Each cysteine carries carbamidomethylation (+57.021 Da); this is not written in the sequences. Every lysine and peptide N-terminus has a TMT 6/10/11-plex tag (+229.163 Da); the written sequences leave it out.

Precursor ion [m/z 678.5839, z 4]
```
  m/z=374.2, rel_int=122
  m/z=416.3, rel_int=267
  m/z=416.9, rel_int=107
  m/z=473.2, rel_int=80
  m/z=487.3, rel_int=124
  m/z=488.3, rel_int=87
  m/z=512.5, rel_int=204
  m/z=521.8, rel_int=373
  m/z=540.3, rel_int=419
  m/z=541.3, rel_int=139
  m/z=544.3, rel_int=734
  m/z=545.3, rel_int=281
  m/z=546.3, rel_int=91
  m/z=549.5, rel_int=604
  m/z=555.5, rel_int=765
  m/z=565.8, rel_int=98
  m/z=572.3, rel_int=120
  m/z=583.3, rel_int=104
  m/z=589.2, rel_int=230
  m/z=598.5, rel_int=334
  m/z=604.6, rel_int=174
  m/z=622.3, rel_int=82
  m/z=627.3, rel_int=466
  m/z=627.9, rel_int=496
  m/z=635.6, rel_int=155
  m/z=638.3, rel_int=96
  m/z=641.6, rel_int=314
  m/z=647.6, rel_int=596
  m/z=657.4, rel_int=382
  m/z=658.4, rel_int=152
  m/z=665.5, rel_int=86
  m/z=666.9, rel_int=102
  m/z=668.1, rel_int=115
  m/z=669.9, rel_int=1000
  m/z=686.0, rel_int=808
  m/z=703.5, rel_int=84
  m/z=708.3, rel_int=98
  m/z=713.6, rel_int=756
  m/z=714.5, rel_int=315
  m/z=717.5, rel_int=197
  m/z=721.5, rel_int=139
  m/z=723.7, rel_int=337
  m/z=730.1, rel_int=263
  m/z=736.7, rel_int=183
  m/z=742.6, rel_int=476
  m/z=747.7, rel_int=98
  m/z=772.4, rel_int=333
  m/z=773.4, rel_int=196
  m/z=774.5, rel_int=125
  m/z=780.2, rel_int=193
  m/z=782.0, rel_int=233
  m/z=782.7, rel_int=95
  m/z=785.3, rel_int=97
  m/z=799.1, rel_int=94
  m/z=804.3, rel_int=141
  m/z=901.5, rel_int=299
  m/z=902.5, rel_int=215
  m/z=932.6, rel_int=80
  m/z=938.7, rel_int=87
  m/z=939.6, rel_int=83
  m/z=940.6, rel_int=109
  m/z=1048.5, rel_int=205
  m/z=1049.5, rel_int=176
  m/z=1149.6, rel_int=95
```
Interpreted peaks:
mz,ion
374.2,y4
487.3,y5 +L
544.3,y6 +G
657.4,y7 +I
772.4,y8 +D
901.5,y9 +E
1048.5,y10 +F
1149.6,y11 +T
730.1,y14++ +GDH
416.3,b3++ +KED
627.3,b6++ +CFD
713.6,b8++ +GD
782.0,b9++ +H
555.5,b10+++ +T
647.6,b12+++ +FE
686.0,b13+++ +D
723.7,b14+++ +I
742.6,b15+++ +G
545.3,y6 isotope
658.4,y7 isotope
773.4,y8 isotope
902.5,y9 isotope
Possible identities:
1) KEDCFDGDHTFEDIGLAAGR, high, 99%
Mods: only the fixed ones
Precursor error: +0.1 ppm
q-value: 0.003
Source protein: HMG domain-containing protein 4 (HMGXB4, Q9UGU5)
Taxon: Homo sapiens
Measured neutral mass: 2710.306 Da
Residues whose order the peaks leave open: K1-D3, C4-D6, G7-D8, A17-R20

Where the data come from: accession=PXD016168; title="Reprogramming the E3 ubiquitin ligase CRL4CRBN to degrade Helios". The sample was prepared from Homo sapiens. Conditions of this sample: run type: fraction series; strain: Jurkat; material: cells; health: T-cell acute lymphoblastic leukemia cell line; time: 4 hours; tmt channels: vehicle (DMSO) x3, ALV1 1 µM, ALV2 1 µM; fraction: 3. Digestion was done with trypsin. How were the spectra acquired? On Orbitrap Fusion Lumos, using CID. Fragment tolerance: 0.5 m/z.